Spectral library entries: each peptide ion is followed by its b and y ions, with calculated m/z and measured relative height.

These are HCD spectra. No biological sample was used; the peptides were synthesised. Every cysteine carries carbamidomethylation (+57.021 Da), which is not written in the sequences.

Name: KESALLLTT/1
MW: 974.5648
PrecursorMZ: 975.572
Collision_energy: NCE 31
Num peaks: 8
221.113 5 y2
258.145 19 b2
345.177 8 b3
416.214 16 b4
529.298 64 b5
642.382 100 b6
755.466 87 b7
856.514 33 b8

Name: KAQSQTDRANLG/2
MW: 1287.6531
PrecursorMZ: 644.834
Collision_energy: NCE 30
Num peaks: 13
200.139 2 b2
328.198 2 b3
530.305 4 y5
550.776 10 b10^2+
607.318 9 b11^2+
644.336 2 b6
645.331 100 y6
746.379 4 y7
759.363 2 b7
874.438 3 y8
961.470 10 y9
1089.528 7 y10
1160.565 10 y11

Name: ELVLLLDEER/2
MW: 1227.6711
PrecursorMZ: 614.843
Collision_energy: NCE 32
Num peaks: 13
175.119 12 y1
243.134 82 b2
304.162 17 y2
342.202 38 b3
387.703 2 y6^2+
433.204 24 y3
455.286 15 b4
548.231 44 y4
568.370 4 b5
661.315 100 y5
774.399 97 y6
887.483 94 y7
986.552 42 y8

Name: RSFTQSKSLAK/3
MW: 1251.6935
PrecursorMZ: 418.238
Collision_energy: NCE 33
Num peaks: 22
147.113 73 y1
218.150 58 y2
244.140 36 b2
246.632 3 b4^2+
273.684 3 y5^2+
317.200 6 y6^2+
331.234 16 y3
391.209 100 b3
418.266 73 y4
461.741 42 b8^2+
492.257 85 b4
505.287 7 y9^2+
518.283 12 b9^2+
546.361 24 y5
553.801 3 b10^2+
620.315 64 b5
633.393 60 y6
707.347 57 b6
761.452 6 y7
835.442 15 b7
862.499 4 y8
922.474 4 b8

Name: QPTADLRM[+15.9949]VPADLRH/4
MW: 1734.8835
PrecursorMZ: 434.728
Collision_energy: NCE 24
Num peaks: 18
156.077 13 y1
213.135 79 y3^2+
270.648 3 y4^2+
312.178 5 y2
354.693 35 y6^2+
370.866 3 y9^3+
408.561 100 y10^3+
425.262 14 y3
446.903 33 y11^3+
470.582 33 y12^3+
504.265 35 y13^3+
536.616 3 y14^3+
540.289 17 y4
611.326 10 y5
612.338 10 y10^2+
669.851 8 y11^2+
705.370 3 y12^2+
708.379 21 y6

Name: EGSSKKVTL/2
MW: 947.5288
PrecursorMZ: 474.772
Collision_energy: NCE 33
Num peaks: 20
132.102 34 y1
187.071 6 b2
233.150 100 y2
274.103 13 b3
332.218 3 y3
338.224 11 y6^2+
358.701 7 b7^2+
361.135 5 b4
381.740 27 y7^2+
409.224 24 b8^2+
410.250 62 y8^2+
460.313 17 y4
489.230 3 b5
588.408 12 y5
617.325 40 b6
675.440 22 y6
716.394 52 b7
762.472 7 y7
817.441 8 b8
819.493 15 y8

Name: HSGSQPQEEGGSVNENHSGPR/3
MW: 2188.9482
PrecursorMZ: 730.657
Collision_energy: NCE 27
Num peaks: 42
225.098 56 b2
277.146 13 y5^2+
329.193 19 y3
334.167 9 y6^2+
361.664 10 b7^2+
416.225 31 y4
426.186 25 b8^2+
455.710 24 y8^2+
490.707 10 b9^2+
497.210 100 b5
505.244 13 y9^2+
547.729 8 b11^2+
548.760 18 y10^2+
553.284 12 y5
577.271 20 y11^2+
591.245 8 b12^2+
605.782 41 y12^2+
667.327 19 y6
670.303 22 y13^2+
722.322 19 b7
734.824 10 y14^2+
762.321 9 b15^2+
796.370 17 y7
847.380 99 y16^2+
851.364 19 b8
887.872 15 b17^2+
910.413 66 y8
911.409 27 y17^2+
931.388 11 b18^2+
980.407 21 b9
983.436 65 y19^2+
1009.481 25 y9
1026.952 84 y20^2+
1037.428 13 b10
1094.450 12 b11
1096.513 11 y10
1153.534 19 y11
1181.482 13 b12
1210.556 25 y12
1280.550 10 b13
1339.599 6 y13
1468.641 8 y14

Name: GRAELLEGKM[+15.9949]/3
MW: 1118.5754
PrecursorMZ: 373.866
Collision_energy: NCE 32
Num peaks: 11
166.053 14 y1
214.130 5 b2
285.167 6 b3
294.148 9 y2
297.152 8 y5^2+
351.170 19 y3
414.210 100 b4
480.212 15 y4
527.294 57 b5
593.296 4 y5
640.378 5 b6

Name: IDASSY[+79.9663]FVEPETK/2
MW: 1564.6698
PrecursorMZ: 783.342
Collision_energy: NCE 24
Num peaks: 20
147.113 4 y1
229.118 35 b2
248.160 9 y2
300.155 26 b3
387.187 10 b4
474.256 100 y4
590.252 14 y9^2+
603.298 38 y5
633.768 16 y10^2+
669.287 50 y11^2+
702.367 13 y6
717.249 5 b6
726.800 14 y12^2+
849.435 24 y7
963.386 12 b8
1092.429 45 b9
1179.497 42 y9
1266.529 35 y10
1337.566 19 y11
1452.593 10 y12

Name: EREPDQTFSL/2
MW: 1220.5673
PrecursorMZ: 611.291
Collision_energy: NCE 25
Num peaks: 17
132.102 19 y1
219.134 91 y2
286.151 4 b2
366.202 14 y3
378.170 4 b6^2+
415.194 9 b3
428.693 19 b7^2+
467.250 2 y4
502.228 14 b8^2+
545.744 35 b9^2+
627.273 11 b5
755.332 29 b6
807.388 3 y7
856.380 64 b7
936.431 2 y8
1003.448 100 b8
1090.480 21 b9

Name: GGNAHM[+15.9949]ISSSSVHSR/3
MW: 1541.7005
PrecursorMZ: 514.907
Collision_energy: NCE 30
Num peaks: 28
115.050 6 b2
175.119 13 y1
200.109 46 y3^2+
229.093 17 b3
249.643 6 y4^2+
262.151 27 y2
293.159 20 y5^2+
336.675 33 y6^2+
380.191 19 y7^2+
392.674 16 b8^2+
399.210 100 y3
423.707 13 y8^2+
436.190 5 b9^2+
437.189 15 b5
480.249 5 y9^2+
498.278 39 y4
553.767 7 y10^2+
584.225 17 b6
585.310 54 y5
622.296 31 y11^2+
657.815 5 y12^2+
672.342 51 y6
697.309 17 b7
759.374 63 y7
784.341 8 b8
846.406 39 y8
871.373 6 b9
959.490 5 y9

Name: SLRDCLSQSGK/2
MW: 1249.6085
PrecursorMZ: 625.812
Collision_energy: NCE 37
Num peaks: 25
147.113 54 y1
201.123 12 b2
204.134 90 y2
291.166 100 y3
316.645 5 b5^2+
357.224 14 b3
373.187 5 b6^2+
416.703 11 b7^2+
419.225 9 y4
472.251 28 b4
480.732 2 b8^2+
506.257 26 y5
524.248 4 b9^2+
525.753 4 y9^2+
582.296 2 y10^2+
619.341 8 y6
632.282 49 b5
745.366 50 b6
779.372 8 y7
832.398 59 b7
894.399 9 y8
960.457 53 b8
1047.489 22 b9
1050.500 3 y9
1104.510 24 b10

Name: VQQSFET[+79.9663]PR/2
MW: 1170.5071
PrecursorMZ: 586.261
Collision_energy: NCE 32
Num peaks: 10
175.119 8 y1
228.134 55 b2
272.172 100 y2
356.193 8 b3
443.225 3 b4
453.186 8 y3
582.228 11 y4
729.297 16 y5
816.329 35 y6
944.387 12 y7